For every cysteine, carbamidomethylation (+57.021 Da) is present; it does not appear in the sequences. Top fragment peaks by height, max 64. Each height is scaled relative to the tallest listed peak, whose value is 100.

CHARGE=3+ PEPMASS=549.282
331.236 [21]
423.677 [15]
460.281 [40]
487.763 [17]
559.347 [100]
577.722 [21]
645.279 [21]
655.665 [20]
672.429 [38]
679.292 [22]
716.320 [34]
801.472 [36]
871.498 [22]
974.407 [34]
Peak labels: 559.347 y5; 460.281 y4; 672.429 y6; 801.472 y7; 716.320 b7; 974.407 b9; 645.279 b6; 331.236 y3
Suggested sequence: GSKQDEAEEIVELAK
Match confidence: very strong, 99%
Calculated mass: 1644.8206 Da
Cleavages seen: 7 of 14
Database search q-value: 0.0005
Residues whose order the peaks leave open: G1-E6, L13-K15

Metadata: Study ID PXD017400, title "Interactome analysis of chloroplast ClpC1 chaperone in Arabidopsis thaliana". The sample derives from Arabidopsis thaliana. Sample details: material: rosette leaf, StrepTactin affinity eluate. Cleavage enzyme: trypsin. Instrument | Q Exactive.